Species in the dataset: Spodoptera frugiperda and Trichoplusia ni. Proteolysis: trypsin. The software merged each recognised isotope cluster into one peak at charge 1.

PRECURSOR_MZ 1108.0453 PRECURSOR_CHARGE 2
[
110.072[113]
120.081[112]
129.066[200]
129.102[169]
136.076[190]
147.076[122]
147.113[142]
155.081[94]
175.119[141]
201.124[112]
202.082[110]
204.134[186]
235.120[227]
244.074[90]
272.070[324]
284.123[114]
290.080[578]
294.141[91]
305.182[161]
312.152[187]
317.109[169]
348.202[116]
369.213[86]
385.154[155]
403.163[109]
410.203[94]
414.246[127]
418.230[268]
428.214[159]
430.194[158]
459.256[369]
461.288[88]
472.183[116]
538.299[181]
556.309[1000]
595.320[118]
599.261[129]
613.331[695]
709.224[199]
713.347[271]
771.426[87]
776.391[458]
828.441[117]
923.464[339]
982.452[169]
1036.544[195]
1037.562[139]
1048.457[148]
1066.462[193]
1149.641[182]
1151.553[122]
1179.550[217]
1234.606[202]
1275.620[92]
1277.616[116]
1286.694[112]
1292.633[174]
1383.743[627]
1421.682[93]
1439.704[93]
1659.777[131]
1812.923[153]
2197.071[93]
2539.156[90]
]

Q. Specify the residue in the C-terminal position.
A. K, lysine.

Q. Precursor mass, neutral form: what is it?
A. Taking the proton mass 1.00728 off the m/z and then multiplying by 2 gives 2214.076 Da.

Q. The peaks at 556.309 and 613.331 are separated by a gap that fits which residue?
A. A residue mass of 57.021, that of glycine (G), matches the observed gap of 57.022.

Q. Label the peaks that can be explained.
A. H immonium at 110.072; F immonium at 120.081; y1-H2O at 129.102; Y immonium at 136.076; y1 at 147.113; GP internal at 155.081; LS internal at 201.124; SGG internal at 202.082; y2 at 204.134; PH internal at 235.120; b2-H2O at 272.070; b2 at 290.080; y3 at 305.182; SGGD internal at 317.109; LPH internal at 348.202; b3-H2O at 385.154; b3 at 403.163; PPGTG internal at 410.203; y5 at 459.256; LPHL internal at 461.288; b4-H2O at 472.183; y6-H2O at 538.299; y6 at 556.309; y7-H2O at 595.320; y7 at 613.331; y8 at 776.391; y9 at 923.464; y10 at 1036.544; b10-H2O at 1048.457; b10 at 1066.462; y11 at 1149.641; a11 at 1151.553; b11 at 1179.550; y12 at 1286.694; b12 at 1292.633; y13 at 1383.743; b13-H2O at 1421.682; b13 at 1439.704; b15 at 1659.777; y18 at 1812.923

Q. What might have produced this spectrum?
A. EC[Carbamidomethyl]LSGGDLPHLLFYGPPGTGK
Conf.: high

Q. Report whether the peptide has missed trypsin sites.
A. None present.

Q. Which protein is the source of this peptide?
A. Replication factor C subunit 4 (LOC118262316, A0A2H1VJU9, Spodoptera frugiperda), residues 57 to 77.